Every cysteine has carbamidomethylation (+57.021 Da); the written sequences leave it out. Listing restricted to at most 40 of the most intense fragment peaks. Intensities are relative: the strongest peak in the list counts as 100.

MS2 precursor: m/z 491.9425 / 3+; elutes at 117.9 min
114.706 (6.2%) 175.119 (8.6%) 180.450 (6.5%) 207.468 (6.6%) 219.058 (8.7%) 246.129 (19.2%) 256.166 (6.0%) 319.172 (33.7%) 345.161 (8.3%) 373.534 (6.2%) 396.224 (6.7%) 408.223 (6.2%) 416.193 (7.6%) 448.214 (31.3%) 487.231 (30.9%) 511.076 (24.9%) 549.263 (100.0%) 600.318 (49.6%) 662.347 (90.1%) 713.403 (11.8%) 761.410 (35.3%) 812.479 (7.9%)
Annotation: 175.119 -> y1; 319.172 -> y3; 448.214 -> y4; 549.263 -> y5; 662.347 -> y6; 761.410 -> y7; 345.161 -> b3; 416.193 -> b4; 487.231 -> b5; 600.318 -> b6; 713.403 -> b7; 812.479 -> b8; 246.129 -> a2; 256.166 -> int LAA
First choice: CLAAALIVLTESGR
Estimated confidence: 0.99
Runners-up: n/a
Elemental formula: C63H112N18O20S; Precursor mass error: +2.4 ppm; Share of listed intensity explained: 86%; Backbone bonds with an ion: 10 of 13; Source protein: Isoform M1 of Pyruvate kinase PKM (Pkm, P52480-2); Protein positions: 423-436; Taxon: Mus musculus; Precursor neutral mass: 1472.806 Da

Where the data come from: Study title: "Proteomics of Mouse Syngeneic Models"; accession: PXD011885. The analysed material came from Mus musculus. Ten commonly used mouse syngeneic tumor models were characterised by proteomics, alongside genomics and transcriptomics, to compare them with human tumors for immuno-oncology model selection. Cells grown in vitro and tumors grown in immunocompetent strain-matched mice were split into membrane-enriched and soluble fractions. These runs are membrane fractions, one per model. Proteolysis was carried out with trypsin. Peptides were fragmented with HCD and the spectra were recorded on Q Exactive.